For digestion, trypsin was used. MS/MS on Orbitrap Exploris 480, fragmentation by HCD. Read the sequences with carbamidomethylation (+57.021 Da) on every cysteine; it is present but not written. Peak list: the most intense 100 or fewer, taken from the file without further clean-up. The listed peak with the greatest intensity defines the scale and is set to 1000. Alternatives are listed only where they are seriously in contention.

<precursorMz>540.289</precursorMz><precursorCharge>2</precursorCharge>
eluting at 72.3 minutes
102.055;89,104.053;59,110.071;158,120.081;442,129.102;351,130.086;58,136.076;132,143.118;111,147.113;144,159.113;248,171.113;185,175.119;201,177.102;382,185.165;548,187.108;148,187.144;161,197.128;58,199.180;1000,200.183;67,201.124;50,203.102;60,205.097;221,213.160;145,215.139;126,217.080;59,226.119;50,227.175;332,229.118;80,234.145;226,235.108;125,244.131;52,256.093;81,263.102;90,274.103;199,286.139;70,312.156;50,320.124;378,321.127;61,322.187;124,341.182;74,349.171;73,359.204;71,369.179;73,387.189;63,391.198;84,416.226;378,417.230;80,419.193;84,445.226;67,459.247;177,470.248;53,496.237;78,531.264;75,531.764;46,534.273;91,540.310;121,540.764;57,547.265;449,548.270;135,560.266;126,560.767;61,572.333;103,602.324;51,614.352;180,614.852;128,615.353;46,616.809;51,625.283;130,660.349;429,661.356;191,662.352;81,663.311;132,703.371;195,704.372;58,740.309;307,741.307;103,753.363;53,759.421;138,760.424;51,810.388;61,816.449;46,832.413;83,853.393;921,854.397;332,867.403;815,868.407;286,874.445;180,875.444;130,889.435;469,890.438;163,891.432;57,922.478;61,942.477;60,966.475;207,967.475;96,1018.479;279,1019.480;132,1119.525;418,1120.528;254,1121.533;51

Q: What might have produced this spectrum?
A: LIIDEFDSK, 90%

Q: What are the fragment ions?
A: 147.113 = y1, 234.145 = y2, 349.171 = y3, 496.237 = y4, 625.283 = y5, 740.309 = y6, 853.393 = y7, 966.475 = y8, 227.175 = b2, 129.102 = y1-H2O, 130.086 = y1-NH3, 199.180 = a2, 102.055 = imm. E, 120.081 = imm. F, 200.183 = a2 M+1, 741.307 = y6 M+1, 854.397 = y7 M+1, 967.475 = y8 M+1
Looks chimeric with: IGDTLTEGEMLHFR, 3+, precursor 540.27. Ions: 171.113 = b2, 175.119 = y1, 286.139 = b3, 322.187 = y2, 387.189 = b4, 459.247 = y3, 572.333 = y4, 703.371 = y5, 832.413 = y6, 889.435 = y7, 1018.479 = y8, 1119.525 = y9